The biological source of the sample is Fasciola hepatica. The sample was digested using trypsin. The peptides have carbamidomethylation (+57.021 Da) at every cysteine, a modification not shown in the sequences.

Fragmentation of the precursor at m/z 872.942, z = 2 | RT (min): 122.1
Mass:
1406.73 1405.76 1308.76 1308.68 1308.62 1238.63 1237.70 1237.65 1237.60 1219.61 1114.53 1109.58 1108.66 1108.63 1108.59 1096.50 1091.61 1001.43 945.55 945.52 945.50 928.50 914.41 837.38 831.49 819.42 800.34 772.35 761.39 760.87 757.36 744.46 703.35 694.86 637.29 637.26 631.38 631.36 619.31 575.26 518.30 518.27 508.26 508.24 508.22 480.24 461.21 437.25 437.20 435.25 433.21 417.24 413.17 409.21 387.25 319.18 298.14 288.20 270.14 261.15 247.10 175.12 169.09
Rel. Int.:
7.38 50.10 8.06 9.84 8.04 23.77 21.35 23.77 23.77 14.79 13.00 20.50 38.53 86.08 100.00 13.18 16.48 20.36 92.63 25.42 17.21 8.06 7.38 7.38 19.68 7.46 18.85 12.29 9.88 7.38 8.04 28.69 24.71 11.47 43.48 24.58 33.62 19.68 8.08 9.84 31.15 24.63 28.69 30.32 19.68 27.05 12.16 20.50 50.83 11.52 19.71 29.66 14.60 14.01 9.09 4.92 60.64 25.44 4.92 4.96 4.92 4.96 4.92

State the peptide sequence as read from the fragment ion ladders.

The 2+ precursor at m/z 872.942 corresponds to a neutral mass of 1743.869 Da.

The y ions, taken from the C-terminus, build up from water plus a proton (19.018):
y1 175.12: +156.10 = R
y2 288.20: +113.08 = L/I
y3 417.24: +129.04 = E
y4 518.30: +101.06 = T
y5 631.38: +113.08 = L/I
y6 744.46: +113.08 = L/I
y7 831.49: +87.03 = S
y8 945.52: +114.03 = N
y9 1108.59: +163.07 = Y
y10 1237.65: +129.06 = E
y11 1308.68: +71.03 = A
From the final y ion to the whole peptide (MH+): 436.20 = a gap that this step does not resolve

With a proton (1.007) as the starting point, the b ladder from the N-terminus reads:
b(n) 437.20: +436.19 = a gap that this step does not resolve
b(n) 508.24: +71.04 = A
b(n) 637.29: +129.05 = E
b(n) 800.34: +163.05 = Y
b(n) 1001.43: +201.09 = a gap that may be N + S (this step gives no order)

These singly charged ions give only part of the sequence: {436.19}AEYNSLLTELR. I and L are not distinguished.

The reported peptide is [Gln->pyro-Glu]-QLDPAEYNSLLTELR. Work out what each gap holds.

- [Gln->pyro-Glu]-QLDP: calculated 436.196, observed 436.19
Peptide mass: 1743.868 Da (calculated).

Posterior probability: 99%
Ions assigned: int(PA) 169.09; y1 175.12; y2 288.20; int(DPAE) 413.17; y3 417.24; b4 437.20; a5 480.24; b5 508.24; y4 518.30; y10^2 619.31; y5 631.38; b6 637.29; y12-NH3^2 694.86; y12^2 703.35; y6 744.46; y13^2 760.87; a7 772.35; b7 800.34; y7 831.49; y8-NH3 928.50; y8 945.52; b9 1001.43; b10-H2O 1096.50; y9 1108.59; y10-H2O 1219.61; y10 1237.65; y11 1308.68; y12 1405.76